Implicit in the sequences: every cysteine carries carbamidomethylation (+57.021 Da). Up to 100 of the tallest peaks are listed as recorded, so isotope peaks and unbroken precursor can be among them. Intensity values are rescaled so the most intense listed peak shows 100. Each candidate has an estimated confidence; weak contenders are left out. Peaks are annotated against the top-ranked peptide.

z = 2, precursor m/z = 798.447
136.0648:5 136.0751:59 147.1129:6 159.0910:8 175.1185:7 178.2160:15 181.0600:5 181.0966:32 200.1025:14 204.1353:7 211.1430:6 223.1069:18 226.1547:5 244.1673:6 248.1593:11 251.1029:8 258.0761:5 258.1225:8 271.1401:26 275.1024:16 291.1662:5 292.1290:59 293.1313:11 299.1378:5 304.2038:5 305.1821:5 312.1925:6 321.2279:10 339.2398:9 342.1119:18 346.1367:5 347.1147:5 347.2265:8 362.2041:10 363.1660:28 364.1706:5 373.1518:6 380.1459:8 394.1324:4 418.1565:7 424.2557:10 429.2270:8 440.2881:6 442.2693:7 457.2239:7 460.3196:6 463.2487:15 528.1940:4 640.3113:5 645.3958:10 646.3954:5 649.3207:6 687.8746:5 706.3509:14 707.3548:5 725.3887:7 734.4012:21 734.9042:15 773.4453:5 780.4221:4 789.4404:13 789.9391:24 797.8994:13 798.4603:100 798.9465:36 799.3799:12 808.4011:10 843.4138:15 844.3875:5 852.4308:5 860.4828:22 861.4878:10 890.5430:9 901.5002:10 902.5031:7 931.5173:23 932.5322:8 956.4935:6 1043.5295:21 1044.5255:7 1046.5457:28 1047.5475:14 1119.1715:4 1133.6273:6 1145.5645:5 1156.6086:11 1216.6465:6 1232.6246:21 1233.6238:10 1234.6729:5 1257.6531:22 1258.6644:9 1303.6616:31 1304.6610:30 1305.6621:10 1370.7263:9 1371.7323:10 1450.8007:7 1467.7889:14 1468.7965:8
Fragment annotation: y1 (147.1129), y2 (204.1353), y3 (305.1821), y4 (362.2041), y5 (463.2487), y6 (649.3207), y7 (706.3509), y8 (843.4138), y9 (956.4935), y10 (1043.5295), y11 (1156.6086), y12 (1257.6531), y13 (1370.7263), y14 (1467.7889), y14++ (734.4012), b2 (226.1547), b3 (339.2398), b4 (440.2881), b8 (890.5430), b10 (1133.6273), b11 (1234.6729), b14++ (725.3887), b3-H2O (321.2279), b13-H2O++ (687.8746), precursor-H2O++ (789.4404), precursor-NH3++ (789.9391), PLT internal (312.1925), Imm-W (159.0910), y7 13C (707.3548), y14++ 13C (734.9042), y10 13C (1044.5255), y12 13C (1258.6644), y13 13C (1371.7323), y14 13C (1468.7965)
Best hit: KPLTLSLHGWTGTGK, almost certain, 99%
Modifications: none; Molecular formula: C73H118N20O20; Explained intensity: 28%; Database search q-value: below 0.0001; Source protein: Torsin-1A (TOR1A, O14656); Protein positions: 94-108; Stretches of unproven order: none

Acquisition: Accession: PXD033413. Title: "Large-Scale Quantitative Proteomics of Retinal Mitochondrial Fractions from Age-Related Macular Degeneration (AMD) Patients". The sample was taken from Homo sapiens. Experimental condition: material: retinal pigment epithelium, organelle-enriched fraction; clinical group: early AMD (Minnesota Grading System stage 2). Digestion protease: trypsin. Run on Orbitrap Fusion Lumos.